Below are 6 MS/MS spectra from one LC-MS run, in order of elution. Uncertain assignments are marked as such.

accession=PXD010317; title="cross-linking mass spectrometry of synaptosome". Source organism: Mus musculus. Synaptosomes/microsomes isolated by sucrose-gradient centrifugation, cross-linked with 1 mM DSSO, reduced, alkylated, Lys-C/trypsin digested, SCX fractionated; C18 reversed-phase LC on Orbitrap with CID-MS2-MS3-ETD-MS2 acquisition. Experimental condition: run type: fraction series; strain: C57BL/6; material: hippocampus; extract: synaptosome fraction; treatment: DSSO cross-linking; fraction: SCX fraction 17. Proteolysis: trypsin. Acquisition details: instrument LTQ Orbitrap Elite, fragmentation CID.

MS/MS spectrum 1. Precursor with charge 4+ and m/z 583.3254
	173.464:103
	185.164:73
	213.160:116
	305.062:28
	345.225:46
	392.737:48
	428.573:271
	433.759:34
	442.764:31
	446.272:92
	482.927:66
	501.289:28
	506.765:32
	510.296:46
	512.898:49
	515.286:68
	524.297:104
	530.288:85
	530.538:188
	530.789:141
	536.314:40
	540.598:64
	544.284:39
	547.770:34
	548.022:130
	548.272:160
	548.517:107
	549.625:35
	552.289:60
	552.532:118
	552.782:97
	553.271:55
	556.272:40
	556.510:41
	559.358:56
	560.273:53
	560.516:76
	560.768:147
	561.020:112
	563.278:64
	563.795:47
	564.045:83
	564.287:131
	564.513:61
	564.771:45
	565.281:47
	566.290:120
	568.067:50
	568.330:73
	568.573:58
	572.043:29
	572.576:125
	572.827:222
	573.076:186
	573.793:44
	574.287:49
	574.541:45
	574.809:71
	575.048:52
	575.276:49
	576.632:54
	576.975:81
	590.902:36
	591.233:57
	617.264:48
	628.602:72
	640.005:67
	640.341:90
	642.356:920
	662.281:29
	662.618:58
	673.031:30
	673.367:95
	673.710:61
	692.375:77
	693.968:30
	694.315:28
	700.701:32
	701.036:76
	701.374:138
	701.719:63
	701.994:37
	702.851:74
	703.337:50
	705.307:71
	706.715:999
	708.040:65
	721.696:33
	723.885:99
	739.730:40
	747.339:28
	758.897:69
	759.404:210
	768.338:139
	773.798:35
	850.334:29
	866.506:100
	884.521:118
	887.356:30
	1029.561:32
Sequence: [Carbamyl]-IVTVKTQAYPDQKPGTSGLRK
Posterior probability: 25%
Other possibilities: IVTVK[Carbamyl]TQAYPDQKPGTSGLRK, probability 10%; none of these, probability 65%
These differ only in where the modification sits.
Marked peaks, assuming the first:
m/z 536.314: y10²⁺
m/z 642.356: y12²⁺
m/z 428.573: y12³⁺
m/z 723.885: y13²⁺
m/z 482.927: y13³⁺
m/z 759.404: y14²⁺
m/z 692.375: y19³⁺
m/z 884.521: b8
m/z 442.764: b8²⁺
m/z 524.297: b9²⁺
m/z 572.827: b10²⁺
m/z 866.506: b8-H2O
m/z 433.759: b8-H2O²⁺
m/z 1029.561: b9-H2O
m/z 515.286: b9-H2O²⁺
m/z 566.290: int(PDQKP)

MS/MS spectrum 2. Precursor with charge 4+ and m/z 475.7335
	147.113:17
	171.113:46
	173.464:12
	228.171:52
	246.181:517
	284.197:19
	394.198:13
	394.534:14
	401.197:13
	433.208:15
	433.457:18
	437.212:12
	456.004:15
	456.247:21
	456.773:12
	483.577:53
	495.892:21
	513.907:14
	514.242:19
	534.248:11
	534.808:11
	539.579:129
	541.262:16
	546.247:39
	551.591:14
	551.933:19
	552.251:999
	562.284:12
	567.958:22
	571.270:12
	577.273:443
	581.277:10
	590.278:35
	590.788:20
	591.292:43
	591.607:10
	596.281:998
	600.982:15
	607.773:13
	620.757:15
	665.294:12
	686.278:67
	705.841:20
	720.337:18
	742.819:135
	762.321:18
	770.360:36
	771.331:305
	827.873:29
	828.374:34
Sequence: LGLMRDDT[Formyl]LHETEDVK
Posterior probability: 85%
Other possibilities: none of these, probability 15%
Marked peaks:
m/z 147.113: y1
m/z 246.181: y2
m/z 720.337: y6
m/z 665.294: y11²⁺
m/z 539.579: y13³⁺
m/z 577.273: y14³⁺
m/z 433.208: y14⁴⁺
m/z 596.281: y15³⁺
m/z 171.113: b2
m/z 284.197: b3
m/z 401.197: b7²⁺
m/z 590.788: b10²⁺
m/z 394.198: b10³⁺
m/z 437.212: b11³⁺
m/z 705.841: b12²⁺
m/z 770.360: b13²⁺
m/z 513.907: b13³⁺
m/z 827.873: b14²⁺
m/z 552.251: b14³⁺
m/z 228.171: y2-H2O
m/z 541.262: y9-H2O²⁺
m/z 394.534: b10³⁺ 13C
m/z 433.457: y14⁴⁺ 13C
m/z 514.242: b13³⁺ 13C
m/z 828.374: b14²⁺ 13C

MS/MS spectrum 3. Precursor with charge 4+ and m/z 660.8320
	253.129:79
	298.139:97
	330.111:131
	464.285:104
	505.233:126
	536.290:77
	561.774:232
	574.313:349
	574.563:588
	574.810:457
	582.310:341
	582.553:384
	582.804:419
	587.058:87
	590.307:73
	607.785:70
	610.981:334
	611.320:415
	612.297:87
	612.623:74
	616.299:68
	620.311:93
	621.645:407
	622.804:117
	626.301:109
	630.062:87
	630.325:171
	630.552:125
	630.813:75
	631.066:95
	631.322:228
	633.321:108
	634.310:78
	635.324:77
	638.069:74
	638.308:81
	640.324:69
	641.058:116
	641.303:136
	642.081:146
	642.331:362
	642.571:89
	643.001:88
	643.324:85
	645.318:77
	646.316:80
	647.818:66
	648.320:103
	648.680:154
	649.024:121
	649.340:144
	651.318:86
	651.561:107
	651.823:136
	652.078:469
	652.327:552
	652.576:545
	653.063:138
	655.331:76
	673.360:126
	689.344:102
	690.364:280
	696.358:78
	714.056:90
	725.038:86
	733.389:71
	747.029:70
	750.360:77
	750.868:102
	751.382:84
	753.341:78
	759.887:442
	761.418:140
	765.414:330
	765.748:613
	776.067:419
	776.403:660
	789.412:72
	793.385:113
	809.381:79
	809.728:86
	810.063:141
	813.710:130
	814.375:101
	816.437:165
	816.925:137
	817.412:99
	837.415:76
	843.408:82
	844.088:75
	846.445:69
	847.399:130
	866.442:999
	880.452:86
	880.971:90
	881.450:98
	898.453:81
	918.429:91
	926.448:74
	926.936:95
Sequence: no peptide assigned

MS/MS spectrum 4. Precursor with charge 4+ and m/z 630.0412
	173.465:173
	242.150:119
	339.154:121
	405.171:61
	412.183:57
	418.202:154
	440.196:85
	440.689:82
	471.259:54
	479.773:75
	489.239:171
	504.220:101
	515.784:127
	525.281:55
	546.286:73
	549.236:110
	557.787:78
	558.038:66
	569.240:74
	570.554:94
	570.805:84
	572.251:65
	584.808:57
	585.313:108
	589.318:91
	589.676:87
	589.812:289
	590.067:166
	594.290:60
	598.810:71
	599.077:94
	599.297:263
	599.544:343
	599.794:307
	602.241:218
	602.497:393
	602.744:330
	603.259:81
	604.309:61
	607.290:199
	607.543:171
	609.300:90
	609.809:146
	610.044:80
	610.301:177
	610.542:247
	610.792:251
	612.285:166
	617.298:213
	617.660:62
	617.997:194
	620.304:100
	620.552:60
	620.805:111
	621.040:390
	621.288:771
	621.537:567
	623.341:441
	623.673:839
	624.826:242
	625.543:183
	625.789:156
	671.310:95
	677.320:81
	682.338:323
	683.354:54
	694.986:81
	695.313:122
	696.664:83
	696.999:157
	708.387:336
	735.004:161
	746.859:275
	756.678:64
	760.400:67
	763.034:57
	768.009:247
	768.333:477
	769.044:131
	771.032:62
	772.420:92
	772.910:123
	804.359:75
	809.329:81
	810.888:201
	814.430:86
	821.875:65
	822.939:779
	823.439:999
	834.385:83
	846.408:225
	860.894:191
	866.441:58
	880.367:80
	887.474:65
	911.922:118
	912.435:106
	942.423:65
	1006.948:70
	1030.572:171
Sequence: QSVN[Deamidated]HQMAQEDAQRLYQAGEGR
Posterior probability: 70%
Other possibilities: QSVNHQ[Deamidated]MAQEDAQRLYQAGEGR, probability 15%; Q[Deamidated]SVNHQMAQEDAQRLYQAGEGR, probability 15%
These differ only in where the modification sits.
Marked peaks, assuming the first:
m/z 418.202: y4
m/z 489.239: y5
m/z 617.298: y6
m/z 525.281: y9²⁺
m/z 589.318: y10²⁺
m/z 624.826: y11²⁺
m/z 682.338: y12²⁺
m/z 746.859: y13²⁺
m/z 810.888: y14²⁺
m/z 846.408: y15²⁺
m/z 911.922: y16²⁺
m/z 696.664: y18³⁺
m/z 735.004: y19³⁺
m/z 695.313: b6
m/z 599.297: y6-H2O
m/z 412.183: b4-H2O
m/z 549.236: b5-H2O
m/z 339.154: b6-H2O²⁺
m/z 809.329: b7-NH3
m/z 405.171: b7-NH3²⁺
m/z 880.367: b8-NH3
m/z 440.196: b8-H2O²⁺
m/z 440.689: b8-NH3²⁺
m/z 504.220: b9-H2O²⁺
m/z 569.240: b10-NH3²⁺
m/z 804.359: b14-NH3²⁺
m/z 860.894: b15-NH3²⁺
m/z 942.423: b16-NH3²⁺
m/z 625.543: precursor-H2O⁴⁺
m/z 625.789: precursor-NH3⁴⁺
m/z 696.999: y18³⁺ 13C

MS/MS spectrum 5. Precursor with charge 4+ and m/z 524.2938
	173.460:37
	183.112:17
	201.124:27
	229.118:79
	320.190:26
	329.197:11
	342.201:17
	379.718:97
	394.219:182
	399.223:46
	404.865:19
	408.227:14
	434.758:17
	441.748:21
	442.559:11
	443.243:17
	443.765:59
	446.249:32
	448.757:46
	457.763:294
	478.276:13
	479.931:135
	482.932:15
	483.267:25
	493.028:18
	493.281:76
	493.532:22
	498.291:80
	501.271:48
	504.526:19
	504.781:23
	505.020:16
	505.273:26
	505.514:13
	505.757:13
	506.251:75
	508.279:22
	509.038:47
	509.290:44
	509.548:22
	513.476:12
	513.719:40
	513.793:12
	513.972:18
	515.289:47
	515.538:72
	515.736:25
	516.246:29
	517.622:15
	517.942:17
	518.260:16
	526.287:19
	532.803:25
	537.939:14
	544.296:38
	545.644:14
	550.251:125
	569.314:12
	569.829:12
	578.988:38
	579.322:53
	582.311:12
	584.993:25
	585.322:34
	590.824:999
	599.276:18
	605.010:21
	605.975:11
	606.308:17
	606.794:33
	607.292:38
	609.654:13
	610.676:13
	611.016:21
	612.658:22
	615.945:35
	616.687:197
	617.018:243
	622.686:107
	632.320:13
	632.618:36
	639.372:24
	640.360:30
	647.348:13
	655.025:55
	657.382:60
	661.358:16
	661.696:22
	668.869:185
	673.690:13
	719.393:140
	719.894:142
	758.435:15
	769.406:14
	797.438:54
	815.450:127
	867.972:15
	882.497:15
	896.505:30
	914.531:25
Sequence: LDITTLTGVPEEHIK[Carbamyl]TRK
Posterior probability: 30%
Other possibilities: LDITTLTGVPEEHIKTRK[Carbamyl], probability 10%; none of these, probability 60%
These differ only in where the modification sits.
Marked peaks, assuming the first:
m/z 590.824: y9²⁺
m/z 394.219: y9³⁺
m/z 640.360: y10²⁺
m/z 668.869: y11²⁺
m/z 446.249: y11³⁺
m/z 719.393: y12²⁺
m/z 479.931: y12³⁺
m/z 517.622: y13³⁺
m/z 584.993: y15³⁺
m/z 622.686: y16³⁺
m/z 229.118: b2
m/z 342.201: b3
m/z 544.296: b5
m/z 657.382: b6
m/z 758.435: b7
m/z 815.450: b8
m/z 582.311: y9-NH3²⁺
m/z 867.972: y15-H2O²⁺
m/z 526.287: b5-H2O
m/z 639.372: b6-H2O
m/z 797.438: b8-H2O
m/z 896.505: b9-H2O
m/z 201.124: a2
m/z 585.322: y15³⁺ 13C
m/z 719.894: y12²⁺ 13C

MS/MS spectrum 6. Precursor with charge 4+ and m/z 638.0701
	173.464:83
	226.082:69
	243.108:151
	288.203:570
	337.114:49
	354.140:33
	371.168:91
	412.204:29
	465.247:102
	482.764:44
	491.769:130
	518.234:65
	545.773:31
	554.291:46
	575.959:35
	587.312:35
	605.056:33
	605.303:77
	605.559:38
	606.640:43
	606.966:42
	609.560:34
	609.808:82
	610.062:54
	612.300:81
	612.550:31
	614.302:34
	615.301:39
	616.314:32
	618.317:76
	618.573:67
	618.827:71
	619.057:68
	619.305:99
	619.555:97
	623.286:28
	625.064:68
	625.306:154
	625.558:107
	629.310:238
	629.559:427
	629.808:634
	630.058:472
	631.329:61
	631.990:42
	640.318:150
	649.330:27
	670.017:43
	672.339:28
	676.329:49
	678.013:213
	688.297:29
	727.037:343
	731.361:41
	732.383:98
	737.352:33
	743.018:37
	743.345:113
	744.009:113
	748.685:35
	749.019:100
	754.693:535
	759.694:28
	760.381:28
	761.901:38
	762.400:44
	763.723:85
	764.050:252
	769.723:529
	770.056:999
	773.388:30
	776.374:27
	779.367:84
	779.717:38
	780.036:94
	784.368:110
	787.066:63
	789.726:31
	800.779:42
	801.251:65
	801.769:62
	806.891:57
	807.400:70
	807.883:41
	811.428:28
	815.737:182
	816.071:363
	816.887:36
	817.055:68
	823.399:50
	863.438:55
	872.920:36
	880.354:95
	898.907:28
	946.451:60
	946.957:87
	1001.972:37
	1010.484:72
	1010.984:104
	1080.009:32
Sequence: NQQFLC[Carbamidomethyl]VHGGLSPEIHTLDDIR
Posterior probability: 45%
Other possibilities: none of these, probability 55%
Marked peaks:
m/z 288.203: y2
m/z 732.383: y6
m/z 491.769: y8²⁺
m/z 761.901: y14²⁺
m/z 727.037: y19³⁺
m/z 769.723: y20³⁺
m/z 609.560: y21⁴⁺
m/z 243.108: b2
m/z 371.168: b3
m/z 518.234: b4
m/z 784.368: b14²⁺
m/z 640.318: b17³⁺
m/z 678.013: b18³⁺
m/z 754.693: b20³⁺
m/z 482.764: y8-H2O²⁺
m/z 226.082: b2-NH3
m/z 354.140: b3-NH3
m/z 609.808: y21⁴⁺ 13C
m/z 610.062: y21⁴⁺ 13C2
m/z 762.400: y14²⁺ 13C
m/z 770.056: y20³⁺ 13C